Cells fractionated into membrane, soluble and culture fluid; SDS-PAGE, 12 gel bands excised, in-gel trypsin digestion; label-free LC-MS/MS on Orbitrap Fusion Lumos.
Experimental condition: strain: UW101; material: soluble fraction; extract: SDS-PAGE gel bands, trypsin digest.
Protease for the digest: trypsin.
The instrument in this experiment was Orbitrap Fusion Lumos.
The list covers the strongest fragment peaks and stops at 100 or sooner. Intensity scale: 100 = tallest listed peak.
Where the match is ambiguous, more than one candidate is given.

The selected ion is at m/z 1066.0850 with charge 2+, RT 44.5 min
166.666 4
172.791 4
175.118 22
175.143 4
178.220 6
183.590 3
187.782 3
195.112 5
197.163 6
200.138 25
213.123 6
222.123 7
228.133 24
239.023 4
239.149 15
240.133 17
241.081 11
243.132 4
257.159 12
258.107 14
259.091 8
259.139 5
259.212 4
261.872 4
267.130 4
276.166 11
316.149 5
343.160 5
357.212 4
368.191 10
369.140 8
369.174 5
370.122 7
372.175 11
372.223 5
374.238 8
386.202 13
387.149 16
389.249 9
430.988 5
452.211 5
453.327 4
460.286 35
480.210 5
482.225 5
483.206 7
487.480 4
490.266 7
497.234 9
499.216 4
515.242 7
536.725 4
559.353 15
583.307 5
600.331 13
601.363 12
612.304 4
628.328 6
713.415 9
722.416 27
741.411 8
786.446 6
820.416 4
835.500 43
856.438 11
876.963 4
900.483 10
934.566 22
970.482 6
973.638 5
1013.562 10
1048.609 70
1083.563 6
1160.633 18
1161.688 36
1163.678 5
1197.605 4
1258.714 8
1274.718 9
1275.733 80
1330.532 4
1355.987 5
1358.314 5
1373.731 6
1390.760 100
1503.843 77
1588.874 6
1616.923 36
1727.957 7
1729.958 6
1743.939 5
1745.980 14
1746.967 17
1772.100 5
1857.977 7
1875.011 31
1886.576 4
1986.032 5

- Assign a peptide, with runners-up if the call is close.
  KQEELLDNINVLYVALTR
Confidence: 0.99

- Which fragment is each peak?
  y1 (175.12); y2 (276.17); y3 (389.25); y4 (460.29); y5 (559.35); y6 (722.42); y7 (835.50); y8 (934.57); y9 (1048.61); y10 (1161.69); y11 (1275.73); y12 (1390.76); y13 (1503.84); y14 (1616.92); y15 (1745.98); y16 (1875.01); b2 (257.16); b3 (386.20); b4 (515.24); b5 (628.33); b6 (741.41); b7 (856.44); b8 (970.48); b9 (1083.56); b10 (1197.61); y2-NH3 (259.14); y3-NH3 (372.22); y11-NH3 (1258.71); y12-NH3 (1373.73); y15-H2O (1727.96); y16-NH3 (1857.98); y17-NH3 (1986.03); b2-H2O (239.15); b2-NH3 (240.13); b3-H2O (368.19); b3-NH3 (369.17); b4-H2O (497.23); a5 (600.33); a6 (713.42); int. NI-CO (200.14); int. NI (228.13); int. EE-H2O (241.08); int. EL (243.13); int. QE (258.11); int. EE (259.09); int. LDN (343.16); int. QEE-H2O (369.14); int. EEL (372.18); int. QEE (387.15); int. NVLY (490.27)

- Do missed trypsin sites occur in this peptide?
  Missed cleavages: 1; C-terminal to K1.

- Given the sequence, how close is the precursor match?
  The mass error is -6.1 ppm, as the calculated m/z is 1066.0915.